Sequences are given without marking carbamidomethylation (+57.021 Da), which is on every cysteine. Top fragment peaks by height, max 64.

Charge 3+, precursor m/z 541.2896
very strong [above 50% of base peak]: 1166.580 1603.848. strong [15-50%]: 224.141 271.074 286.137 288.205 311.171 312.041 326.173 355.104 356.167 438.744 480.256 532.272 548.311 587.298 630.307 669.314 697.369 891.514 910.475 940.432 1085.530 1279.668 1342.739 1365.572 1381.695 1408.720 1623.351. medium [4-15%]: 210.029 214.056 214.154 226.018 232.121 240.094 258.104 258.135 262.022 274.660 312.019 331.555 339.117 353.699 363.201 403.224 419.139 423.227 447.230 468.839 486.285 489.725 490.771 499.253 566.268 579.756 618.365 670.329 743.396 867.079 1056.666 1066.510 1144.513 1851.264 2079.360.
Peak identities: 423.227 = y3 +FTR, 480.256 = y4 +G, 490.771 = y9^2+, 1166.580 = y11 +GE, 1279.668 = y12 +I, 232.121 = y4-NH3^2+, 224.141 = b2-H2O, 326.173 = b3-NH3, 214.154 = a2
Interpretation: QITIGEAATEKGFTR
Conf.: strong
Mods: none
Molecular formula: C70H116N20O24
Bonds covered: 5 of 14
From protein: C-1-tetrahydrofolate synthase, mitochondrial (MIS1, P09440)
Residues: 572-586
Order not shown by the fragments: Q1-T3, G5-E6, A7-K11, F13-R15

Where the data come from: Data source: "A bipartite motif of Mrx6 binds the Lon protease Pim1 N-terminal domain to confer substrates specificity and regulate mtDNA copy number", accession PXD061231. Sample: Saccharomyces cerevisiae. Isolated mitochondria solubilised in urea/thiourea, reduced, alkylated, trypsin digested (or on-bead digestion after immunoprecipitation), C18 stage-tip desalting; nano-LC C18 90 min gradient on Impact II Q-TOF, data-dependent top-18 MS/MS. Proteins were proteolysed with trypsin. The mass spectrometer was impact II. Where isotope peaks gave a fragment's charge, it was converted to its singly charged m/z.